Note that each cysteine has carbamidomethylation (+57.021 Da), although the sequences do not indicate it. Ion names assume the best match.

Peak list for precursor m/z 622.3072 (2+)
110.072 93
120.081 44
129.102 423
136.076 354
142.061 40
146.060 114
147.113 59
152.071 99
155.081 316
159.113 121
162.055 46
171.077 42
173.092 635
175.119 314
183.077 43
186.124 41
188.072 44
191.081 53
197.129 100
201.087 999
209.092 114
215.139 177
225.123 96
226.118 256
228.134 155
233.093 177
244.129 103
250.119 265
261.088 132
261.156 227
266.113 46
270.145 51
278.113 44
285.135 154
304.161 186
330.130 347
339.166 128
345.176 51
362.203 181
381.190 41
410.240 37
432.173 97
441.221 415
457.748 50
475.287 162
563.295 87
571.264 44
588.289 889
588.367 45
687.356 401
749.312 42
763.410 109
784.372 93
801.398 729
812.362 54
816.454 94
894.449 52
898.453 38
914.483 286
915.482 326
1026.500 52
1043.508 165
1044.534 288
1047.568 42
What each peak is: 110.072 = imm(H), 120.081 = imm(F), 173.092 = a(2)+, 175.119 = y(1)+, 183.077 = b(2)-H2O+, 201.087 = b(2)+, 228.134 = int(LN), 285.135 = int(FH), 304.161 = y(2)+, 330.130 = b(3)+, 441.221 = y(3)+, 457.748 = y(7)++, 571.264 = y(4)-NH3+, 588.289 = y(4)+, 687.356 = y(5)+, 784.372 = y(6)-NH3+, 801.398 = y(6)+, 914.483 = y(7)+, 915.482 = y(7)+ isotope, 1026.500 = y(8)-NH3+
Sequence: AEELNVFHER
Confidence: 0.99
PTMs: none | Theoretical neutral mass: 1242.5993 Da | Mass error: +0.4 ppm | Share of listed intensity explained: 54% | Bond coverage: 8 of 9 | Organism: Homo sapiens

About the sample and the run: Taxonomy: Homo sapiens. Fragmentation method: HCD.